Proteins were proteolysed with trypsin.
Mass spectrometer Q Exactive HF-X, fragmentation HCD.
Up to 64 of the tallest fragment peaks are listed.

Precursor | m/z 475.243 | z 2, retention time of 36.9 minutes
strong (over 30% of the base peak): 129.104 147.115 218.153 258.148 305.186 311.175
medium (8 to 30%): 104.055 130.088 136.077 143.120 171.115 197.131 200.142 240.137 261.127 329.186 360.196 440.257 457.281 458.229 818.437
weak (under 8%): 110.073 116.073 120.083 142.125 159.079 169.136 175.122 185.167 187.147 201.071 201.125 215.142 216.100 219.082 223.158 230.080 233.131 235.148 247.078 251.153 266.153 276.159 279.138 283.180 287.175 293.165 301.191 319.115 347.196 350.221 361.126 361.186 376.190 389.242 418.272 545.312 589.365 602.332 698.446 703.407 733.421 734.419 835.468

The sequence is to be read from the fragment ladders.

The neutral mass of the precursor (m/z 475.243, 2+) is 948.471 Da.

y series from the C-terminal end, starting value H2O + H+ (19.018):
y1 147.115: +128.097 = K
y2 276.159: +129.044 = E
y3 389.242: +113.083 = L/I
y5 589.365: +200.123 = a mass that would fit L/I + S, or T + V
y6 703.407: +114.042 = N
y7 818.437: +115.030 = D
Difference between MH+ and the last y ion: 131.04 = M

b series from the N-terminal end, starting value H+ (1.007):
b2 247.078: +246.071 = a mass that would fit D + M
b3 361.126: +114.048 = N

Putting the steps together: MDN<gap 200.123>LEK. This is not a full sequence. Any L could be I.

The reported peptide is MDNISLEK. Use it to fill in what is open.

The gap of 200.123 is IS, calculated 200.116.
Peptide mass: 948.459 Da (calculated).

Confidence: 0.98
Annotation: {"104.055": "immonium M", "129.104": "y1-H2O", "130.088": "y1-NH3", "147.115": "y1", "219.082": "a2", "247.078": "b2", "258.148": "y2-H2O", "276.159": "y2", "361.126": "b3", "389.242": "y3", "589.365": "y5", "703.407": "y6", "818.437": "y7"}